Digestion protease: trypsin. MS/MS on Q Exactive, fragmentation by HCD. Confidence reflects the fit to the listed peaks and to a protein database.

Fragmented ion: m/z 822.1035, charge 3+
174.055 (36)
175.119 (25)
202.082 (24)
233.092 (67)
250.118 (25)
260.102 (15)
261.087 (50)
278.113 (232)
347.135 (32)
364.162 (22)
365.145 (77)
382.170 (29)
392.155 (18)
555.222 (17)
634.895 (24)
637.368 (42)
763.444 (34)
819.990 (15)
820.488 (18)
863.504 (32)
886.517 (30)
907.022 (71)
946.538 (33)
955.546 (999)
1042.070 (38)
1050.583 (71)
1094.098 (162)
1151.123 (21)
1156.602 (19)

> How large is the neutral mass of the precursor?
It is 2463.289 Da, since (m/z − 1.00728) × 3 gives that value.

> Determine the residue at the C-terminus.
The residue is arginine (R).

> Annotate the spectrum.
ion	m/z
y1	175.12
y8	886.52
y11 2+	634.90
y13 2+	763.44
y14 2+	819.99
y15 2+	863.50
y16 2+	907.02
y17 2+	955.55
y18 2+	1050.58
y19 2+	1094.10
y20 2+	1151.12
b2	278.11
b3	365.15
b4	555.22
y17-H2O 2+	946.54
y18-NH3 2+	1042.07
b2-H2O	260.10
b2-NH3	261.09
b3-H2O	347.14
a2	250.12
internal-NS	202.08
internal-NSW(+3.99)	392.16
y14 2+ 13C	820.49

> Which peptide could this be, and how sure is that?
YNSW(+3.99)PSSLQELLRPTFPGVIR
Match confidence: 0.90

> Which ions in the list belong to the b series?
b2, b3 and b4.

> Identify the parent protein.
UDP-glucose:glycoprotein glucosyltransferase 1 (Uggt1, Q6P5E4), residues 470 to 490.

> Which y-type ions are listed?
y1, y8, y11, y13, y14, y15, y16, y17, y18, y19 and y20.

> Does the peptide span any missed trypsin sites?
It has none.